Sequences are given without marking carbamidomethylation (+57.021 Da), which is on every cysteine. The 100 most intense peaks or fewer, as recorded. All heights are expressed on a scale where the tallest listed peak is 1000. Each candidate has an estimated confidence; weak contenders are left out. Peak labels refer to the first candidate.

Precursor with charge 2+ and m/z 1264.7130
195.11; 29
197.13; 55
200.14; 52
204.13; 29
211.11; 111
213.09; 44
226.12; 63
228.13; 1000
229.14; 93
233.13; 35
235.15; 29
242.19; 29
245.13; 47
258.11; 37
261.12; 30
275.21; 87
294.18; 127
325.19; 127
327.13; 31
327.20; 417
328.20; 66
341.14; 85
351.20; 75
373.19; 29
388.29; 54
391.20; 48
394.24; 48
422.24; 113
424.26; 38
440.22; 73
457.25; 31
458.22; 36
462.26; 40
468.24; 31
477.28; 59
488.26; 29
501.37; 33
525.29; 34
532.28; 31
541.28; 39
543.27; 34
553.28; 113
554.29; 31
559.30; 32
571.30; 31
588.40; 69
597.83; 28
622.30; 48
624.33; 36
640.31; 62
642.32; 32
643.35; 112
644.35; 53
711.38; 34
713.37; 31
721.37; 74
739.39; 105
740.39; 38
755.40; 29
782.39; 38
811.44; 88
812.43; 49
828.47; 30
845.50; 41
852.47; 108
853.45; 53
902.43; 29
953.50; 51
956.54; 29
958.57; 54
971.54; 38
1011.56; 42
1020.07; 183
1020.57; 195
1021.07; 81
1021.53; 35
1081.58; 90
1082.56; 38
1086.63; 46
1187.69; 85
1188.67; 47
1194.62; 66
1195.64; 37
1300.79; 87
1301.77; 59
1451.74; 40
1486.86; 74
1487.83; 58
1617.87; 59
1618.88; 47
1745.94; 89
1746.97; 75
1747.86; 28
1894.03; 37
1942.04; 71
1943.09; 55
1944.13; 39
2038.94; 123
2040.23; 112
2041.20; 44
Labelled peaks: 275.21 y2 +KK, 388.29 y3 +L, 501.37 y4 +L, 588.40 y5 +S, 845.50 y7 +QE, 958.57 y8 +L, 1086.63 y9 +Q, 1187.69 y10 +T, 1300.79 y11 +L, 1486.86 y13 +SV, 1745.94 y16 +GAM, 971.54 y18++ +PV, 1020.07 y19++ +P, 228.13 b2 +VQ, 327.20 b3 +V, 828.47 y7-NH3, 1011.56 y19-NH3++, 211.11 b2-NH3, 200.14 a2, 294.18 internal-PPV, 325.19 internal-PVGA, 351.20 internal-PPVG, 391.20 internal-QVY, 422.24 internal-PPVGA, 458.22 internal-LQES, 553.28 internal-PPVGAM, 229.14 b2 isotope, 328.20 b3 isotope, 1020.57 y19++ isotope, 1021.07 y19++ 2nd isotope
Likeliest peptide: VQVYPPVGAMSVLTQLQESLLKK
How sure: 0.99
Alternative assignments: -
Modified residues: none | Theoretical neutral mass: 2527.4084 Da | Error: +1.2 ppm | Share of listed intensity explained: 52% | Backbone bonds with an ion: 15 of 22 | Neutral mass: 2527.411 Da

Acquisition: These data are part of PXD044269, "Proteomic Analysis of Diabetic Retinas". The biological source of the sample is Mus musculus. Sample conditions: strain: C57BL/6J; material: retina; extract: global proteome (no glycan enrichment). The protein sample was treated with trypsin for digestion. Mass spectrometer: LTQ Orbitrap Velos. Fragmentation method: HCD.